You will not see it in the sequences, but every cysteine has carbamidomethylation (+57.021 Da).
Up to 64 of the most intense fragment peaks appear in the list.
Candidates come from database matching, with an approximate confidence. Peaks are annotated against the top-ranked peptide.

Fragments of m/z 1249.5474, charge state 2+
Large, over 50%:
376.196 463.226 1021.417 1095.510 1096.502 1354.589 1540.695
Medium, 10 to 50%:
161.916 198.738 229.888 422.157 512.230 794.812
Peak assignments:
m/z 376.20: y4
m/z 463.23: y5 +S
m/z 1095.51: y10
m/z 1540.70: y13 +WCV
Candidate peptides:
1) CLALGPECGWCVQEDFISGGSR [0.60]

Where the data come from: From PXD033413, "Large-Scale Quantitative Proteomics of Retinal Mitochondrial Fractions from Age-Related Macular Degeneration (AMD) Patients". Organism of origin: Homo sapiens. The sample: material: retinal pigment epithelium, organelle-enriched fraction; clinical group: early AMD (Minnesota Grading System stage 2). Peptides were generated by digestion with trypsin. The spectra were recorded on Orbitrap Fusion Lumos.